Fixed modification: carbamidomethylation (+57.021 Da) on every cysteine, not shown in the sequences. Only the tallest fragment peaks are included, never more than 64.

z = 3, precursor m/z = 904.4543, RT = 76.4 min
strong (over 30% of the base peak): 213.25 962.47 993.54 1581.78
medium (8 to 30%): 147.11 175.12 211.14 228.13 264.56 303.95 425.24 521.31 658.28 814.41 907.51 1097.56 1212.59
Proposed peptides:
#1 TLHYVYGQPATCLDVSASQVAFGVK	60%
#2 something else	40%
Peak labels: 147.11 y1 | 521.31 y5 | 993.54 y10 | 1581.78 y15 | 962.47 b8 | 658.28 internal-PATCLD

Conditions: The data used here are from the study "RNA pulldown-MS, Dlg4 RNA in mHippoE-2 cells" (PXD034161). Source species: Mus musculus. Recorded for this sample: strain: mHippoE-2; material: hippocampal cell line lysate; extract: RNA pulldown, streptavidin-agarose, biotin elution. Digestion of the proteins employed trypsin. The spectra were recorded on Q Exactive HF.